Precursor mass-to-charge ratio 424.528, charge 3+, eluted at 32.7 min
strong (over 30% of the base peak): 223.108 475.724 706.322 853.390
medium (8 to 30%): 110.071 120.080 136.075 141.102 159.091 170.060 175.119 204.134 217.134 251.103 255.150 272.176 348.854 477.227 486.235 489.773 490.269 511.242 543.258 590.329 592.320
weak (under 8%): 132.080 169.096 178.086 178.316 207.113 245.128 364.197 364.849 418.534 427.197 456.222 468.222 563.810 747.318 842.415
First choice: SYAPFYSHDGK [99%]
Intensity explained: 64% | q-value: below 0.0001 | Specificity: one end was not made by the enzyme | Order not fixed by the main ion series: S1-Y2, H8-D9, G10-K11
Annotation: 204.13 y2 +GK, 456.22 y4 +HD, 543.26 y5 +S, 706.32 y6 +Y, 853.39 y7 +F, 427.20 y7^2+, 475.72 y8^2+ +P, 511.24 y9^2+ +A, 251.10 b2 +SY, 223.11 a2, 141.10 internal-AP-CO, 169.10 internal-AP, 217.13 internal-PF-CO, 245.13 internal-PF, 747.32 internal-PFYSHD, 110.07 immonium H, 120.08 immonium F, 136.08 immonium Y

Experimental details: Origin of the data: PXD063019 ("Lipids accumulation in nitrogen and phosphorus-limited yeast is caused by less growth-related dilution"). Organisms in this study: Yarrowia lipolytica and Rhodotorula toruloides. Conditions of this sample: strain: IFO0880; material: cells; method: label-free data-dependent acquisition, Orbitrap Fusion Lumos. The digestion used trypsin. Method used for fragmentation: HCD.